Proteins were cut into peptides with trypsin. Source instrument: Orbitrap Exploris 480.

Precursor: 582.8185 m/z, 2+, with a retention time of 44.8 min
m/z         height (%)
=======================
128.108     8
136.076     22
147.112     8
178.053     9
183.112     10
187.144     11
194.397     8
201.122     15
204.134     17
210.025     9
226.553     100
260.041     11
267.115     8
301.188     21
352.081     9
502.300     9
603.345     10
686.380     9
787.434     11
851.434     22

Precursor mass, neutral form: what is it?
Computed: 1163.622 Da. Method: (m/z − 1.00728) × 2.

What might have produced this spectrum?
{"VTITM[Oxidation]TAGAVGK": 0.99}

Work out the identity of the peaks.
147.11,y1
183.11,b2-H2O
201.12,b2
204.13,y2
502.30,y6
603.35,y7
686.38,y8-CH4SO
787.43,y9-CH4SO
851.43,y9

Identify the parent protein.
ABC transporter substrate-binding protein (JM64_04050, A0A172T2P8, Fervidobacterium pennivorans), residues 23 to 34; it is shared, with other genes numbering 5.

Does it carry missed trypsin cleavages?
Zero.

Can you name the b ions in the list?
b2.

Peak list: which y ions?
y1, y2, y6, y7 and y9.